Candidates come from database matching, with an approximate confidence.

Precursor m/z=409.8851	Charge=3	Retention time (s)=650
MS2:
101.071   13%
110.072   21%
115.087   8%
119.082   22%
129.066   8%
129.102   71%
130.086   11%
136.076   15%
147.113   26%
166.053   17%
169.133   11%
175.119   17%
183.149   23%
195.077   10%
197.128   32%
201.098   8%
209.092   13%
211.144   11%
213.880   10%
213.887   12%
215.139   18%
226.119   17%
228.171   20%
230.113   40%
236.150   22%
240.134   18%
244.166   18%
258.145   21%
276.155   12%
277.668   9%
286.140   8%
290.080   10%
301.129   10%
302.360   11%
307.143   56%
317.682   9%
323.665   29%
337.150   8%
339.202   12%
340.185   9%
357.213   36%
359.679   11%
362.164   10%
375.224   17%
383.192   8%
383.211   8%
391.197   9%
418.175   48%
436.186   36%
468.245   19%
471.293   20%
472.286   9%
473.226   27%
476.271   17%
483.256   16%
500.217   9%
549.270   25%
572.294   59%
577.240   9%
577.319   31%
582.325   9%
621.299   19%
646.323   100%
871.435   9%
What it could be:
1. VKEPQPIEC(cam)K (near certain, 99%)
Modifications: carbamidomethylation on C9; Chemical formula: C53H90N14O17S; Matched intensity: 44%; Backbone bonds with an ion: 7 of 9; Source protein: Alanine dehydrogenase (ald, A0A131MLB3); Residues: 74-83; Neutral mass: 1226.633 Da; Residues whose order the peaks leave open: V1-K2, P4-Q5
Peak identities:
m/z 101.07: immonium Q
m/z 129.10: y1-H2O
m/z 130.09: y1-NH3
m/z 147.11: y1
m/z 211.14: b2-NH3
m/z 228.17: b2
m/z 307.14: y2
m/z 323.67: y5++
m/z 339.20: b3-H2O
m/z 340.19: b3-NH3
m/z 357.21: b3
m/z 418.18: y3-H2O
m/z 436.19: y3
m/z 468.25: internal QPIE
m/z 483.26: internal KEPQ
m/z 500.22: internal PIEC(cam)
m/z 549.27: y4
m/z 582.33: b5
m/z 646.32: y5
m/z 871.44: y7

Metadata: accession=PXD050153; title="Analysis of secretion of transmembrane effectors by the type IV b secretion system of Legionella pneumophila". Organism of origin: Legionella pneumophila. Peptides were generated by digestion with trypsin. How were the spectra acquired? On Q Exactive, using HCD.